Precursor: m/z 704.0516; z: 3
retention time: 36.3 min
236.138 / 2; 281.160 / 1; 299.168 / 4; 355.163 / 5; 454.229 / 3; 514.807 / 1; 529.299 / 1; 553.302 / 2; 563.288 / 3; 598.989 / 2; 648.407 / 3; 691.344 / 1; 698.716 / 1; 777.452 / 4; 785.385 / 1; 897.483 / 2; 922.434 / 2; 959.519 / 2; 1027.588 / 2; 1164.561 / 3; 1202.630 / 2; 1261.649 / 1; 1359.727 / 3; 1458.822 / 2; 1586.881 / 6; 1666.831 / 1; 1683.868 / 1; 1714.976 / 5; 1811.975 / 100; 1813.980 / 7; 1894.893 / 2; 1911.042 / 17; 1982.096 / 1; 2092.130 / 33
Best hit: QAVPQEVVTMHIEPLYKK
Match confidence: fairly high
PTMs: none; Molecular formula: C96H156N24O27S; Calculated mass: 2109.1292 Da; Precursor error: +1.8 ppm; Matched intensity: 66%; Source protein: PAS domain S-box-containing protein (SAMN05444388_105270, A0A1M7BGP5); Precursor neutral mass: 2109.133 Da; Stretches of unproven order: P4-Q5, E6-M10, H11-I12, P14-K18
Fragment annotation:
m/z 648.407: y5
m/z 777.452: y6
m/z 1027.588: y8
m/z 1586.881: y13
m/z 1811.975: y15
m/z 1911.042: y16
m/z 1982.096: y17
m/z 299.168: b3
m/z 897.483: y15-H2O^2+
m/z 281.160: b3-H2O
m/z 355.163: internal-PQE
m/z 454.229: internal-VPQE
m/z 553.302: internal-PQEVV

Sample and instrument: The material is from Flavobacterium johnsoniae. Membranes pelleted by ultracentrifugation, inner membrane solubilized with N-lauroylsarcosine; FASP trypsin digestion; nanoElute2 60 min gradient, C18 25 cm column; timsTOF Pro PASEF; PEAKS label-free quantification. The protein sample was treated with trypsin for digestion. Data were collected on timsTOF Pro.